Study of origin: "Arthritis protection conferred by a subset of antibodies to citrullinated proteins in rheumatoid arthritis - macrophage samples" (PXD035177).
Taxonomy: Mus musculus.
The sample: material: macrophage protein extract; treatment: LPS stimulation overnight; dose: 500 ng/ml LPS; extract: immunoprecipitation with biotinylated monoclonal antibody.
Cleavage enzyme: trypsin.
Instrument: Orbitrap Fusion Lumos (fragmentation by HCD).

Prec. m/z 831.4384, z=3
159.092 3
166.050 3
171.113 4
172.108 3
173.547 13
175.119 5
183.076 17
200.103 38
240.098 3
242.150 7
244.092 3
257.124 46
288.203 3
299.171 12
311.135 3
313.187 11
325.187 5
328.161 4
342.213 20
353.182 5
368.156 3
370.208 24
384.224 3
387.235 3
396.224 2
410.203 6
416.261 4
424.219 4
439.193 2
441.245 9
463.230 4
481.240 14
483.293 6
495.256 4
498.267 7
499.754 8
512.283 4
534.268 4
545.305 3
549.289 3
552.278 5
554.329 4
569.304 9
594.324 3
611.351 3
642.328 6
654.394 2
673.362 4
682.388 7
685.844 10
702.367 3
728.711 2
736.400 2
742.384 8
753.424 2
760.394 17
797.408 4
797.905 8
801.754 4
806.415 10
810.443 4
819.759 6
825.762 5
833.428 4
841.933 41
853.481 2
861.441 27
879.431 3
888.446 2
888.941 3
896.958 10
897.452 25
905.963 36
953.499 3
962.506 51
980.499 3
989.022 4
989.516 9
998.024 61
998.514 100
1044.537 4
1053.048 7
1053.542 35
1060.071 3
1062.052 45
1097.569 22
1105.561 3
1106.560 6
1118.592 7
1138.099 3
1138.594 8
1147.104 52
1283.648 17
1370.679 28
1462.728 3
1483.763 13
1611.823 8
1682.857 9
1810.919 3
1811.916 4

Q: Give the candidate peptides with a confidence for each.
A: AQGLQALQAQLSWVHTSQEQLR
How sure: firm, 99%
Alternative assignments: n/a

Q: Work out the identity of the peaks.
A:
W immonium: 159.092
internal GL: 171.113
a(2): 172.108
y(1): 175.119
b(2)-17: 183.076
b(2): 200.103
b(3)-17: 240.098
internal LQ: 242.150
b(3): 257.124
y(2): 288.203
internal QGL: 299.171
internal LQA: 313.187
internal QAQ: 328.161
a(4): 342.213
b(4)-17: 353.182
b(4): 370.208
internal ALQA: 384.224
y(3): 416.261
internal QALQ: 441.245
b(5)-17: 481.240
b(5): 498.267
y(8)^2: 499.754
y(4): 545.305
y(9)^2: 549.289
b(6)-17: 552.278
b(6): 569.304
y(10)^2: 642.328
a(7): 654.394
y(5): 673.362
b(7): 682.388
y(11)^2: 685.844
y(12)^2: 742.384
y(6): 760.394
y(13)-18^2: 797.408
y(13)-17^2: 797.905
y(13)^2: 806.415
b(8): 810.443
precursor-17^3: 825.762
y(14)^2: 841.933
y(7): 861.441
y(15)-18^2: 896.958
y(15)-17^2: 897.452
y(15)^2: 905.963
y(16)-18^2: 953.499
y(16)^2: 962.506
y(8)-18: 980.499
y(17)-18^2: 989.022
y(17)-17^2: 989.516
y(17)^2: 998.024
y(18)-18^2: 1053.048
y(18)-17^2: 1053.542
y(18)^2: 1062.052
y(9): 1097.569
y(19)^2: 1118.592
y(20)-18^2: 1138.099
y(20)-17^2: 1138.594
y(20)^2: 1147.104
y(10): 1283.648
y(11): 1370.679
y(12): 1483.763
y(13): 1611.823
y(14): 1682.857
y(15): 1810.919
y(15)+i: 1811.916

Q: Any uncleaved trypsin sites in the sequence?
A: Missed sites: 0.

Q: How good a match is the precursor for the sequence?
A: The theoretical value, m/z 831.4383, yields a relative error of +0.1 ppm.

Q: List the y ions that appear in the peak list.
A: y1, y2, y3, y4, y5, y6, y7, y8, y9, y10, y11, y12, y13, y14, y15, y16, y17, y18, y19 and y20.

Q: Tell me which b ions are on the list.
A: b2, b3, b4, b5, b6, b7 and b8.